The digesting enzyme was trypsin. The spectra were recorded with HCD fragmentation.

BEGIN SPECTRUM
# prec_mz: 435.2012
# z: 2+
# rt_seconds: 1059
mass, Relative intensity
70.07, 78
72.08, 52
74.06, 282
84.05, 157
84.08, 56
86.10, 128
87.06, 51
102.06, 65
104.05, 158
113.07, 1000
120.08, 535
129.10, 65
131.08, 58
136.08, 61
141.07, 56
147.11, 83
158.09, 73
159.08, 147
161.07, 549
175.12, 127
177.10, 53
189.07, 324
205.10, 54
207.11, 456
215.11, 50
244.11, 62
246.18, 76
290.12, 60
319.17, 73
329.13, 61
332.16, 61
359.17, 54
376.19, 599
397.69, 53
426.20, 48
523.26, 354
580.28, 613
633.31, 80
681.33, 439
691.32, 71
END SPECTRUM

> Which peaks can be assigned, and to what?
175.12 y1, 319.17 y3, 376.19 y4, 523.26 y5, 580.28 y6, 681.33 y7, 189.07 b2, 290.12 b3, 158.09 y1-NH3, 215.11 y2-NH3, 359.17 y4-NH3, 332.16 y7-H2O++, 397.69 y8-H2O++, 329.13 b4-H2O, 161.07 a2, 426.20 parent-H2O++, 131.08 TG-CO internal, 141.07 TG-H2O internal, 159.08 TG internal, 177.10 GF-CO internal, 205.10 GF internal, 74.06 imm. T, 104.05 imm. M, 120.08 imm. F

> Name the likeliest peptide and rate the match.
GMTGFGSGR
Estimated probability: 99%
Could also be: none